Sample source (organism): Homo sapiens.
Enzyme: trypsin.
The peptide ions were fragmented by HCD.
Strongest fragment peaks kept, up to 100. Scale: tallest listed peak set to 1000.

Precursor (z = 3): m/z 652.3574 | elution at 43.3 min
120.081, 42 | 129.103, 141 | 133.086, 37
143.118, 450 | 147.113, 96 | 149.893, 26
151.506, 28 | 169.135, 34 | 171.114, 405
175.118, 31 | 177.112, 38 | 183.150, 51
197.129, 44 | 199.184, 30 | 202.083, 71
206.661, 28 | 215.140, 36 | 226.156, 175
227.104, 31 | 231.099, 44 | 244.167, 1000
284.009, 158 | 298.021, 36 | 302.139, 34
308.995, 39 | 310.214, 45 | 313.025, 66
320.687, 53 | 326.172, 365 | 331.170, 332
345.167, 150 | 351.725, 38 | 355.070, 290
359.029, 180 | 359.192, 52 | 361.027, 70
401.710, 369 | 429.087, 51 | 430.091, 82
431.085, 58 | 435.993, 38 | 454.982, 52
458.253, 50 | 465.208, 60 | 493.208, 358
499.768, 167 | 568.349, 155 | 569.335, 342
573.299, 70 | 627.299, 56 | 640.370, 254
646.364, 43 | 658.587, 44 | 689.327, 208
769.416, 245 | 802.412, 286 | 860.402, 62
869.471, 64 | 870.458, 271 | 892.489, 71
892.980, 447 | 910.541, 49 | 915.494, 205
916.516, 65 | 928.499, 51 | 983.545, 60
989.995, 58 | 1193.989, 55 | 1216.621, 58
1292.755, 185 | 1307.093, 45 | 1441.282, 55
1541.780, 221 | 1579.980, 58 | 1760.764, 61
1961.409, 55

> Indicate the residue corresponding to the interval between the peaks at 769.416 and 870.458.
Taking the difference yields 101.042, in agreement with threonine (T), residue mass 101.048.

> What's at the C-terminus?
The residue is lysine (K).

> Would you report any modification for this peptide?
Yes, list deamidation on N16.

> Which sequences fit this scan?
1) VAPDEHPILLTEAPLN(deam)PK, very high, 99%

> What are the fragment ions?
y1-H2O: 129.10
a2: 143.12
y1: 147.11
b2: 171.11
y2-H2O: 226.16
y2: 244.17
int. TEA: 302.14
y6^2: 320.69
int. PLN(deam): 326.17
y3: 359.19
y5: 569.34
y6: 640.37
int. PDEHPI: 689.33
y7: 769.42
y8: 870.46
y16^2: 892.98
y17^2: 928.50
y9: 983.55

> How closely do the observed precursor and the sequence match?
Calculated m/z: 652.3543; error: +4.7 ppm.

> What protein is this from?
Beta-actin-like protein 2 (ACTBL2, Q562R1), residues 97 to 114.

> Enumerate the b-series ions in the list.
b2.

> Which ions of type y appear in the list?
y1, y2, y3, y5, y6, y7, y8, y9, y16 and y17.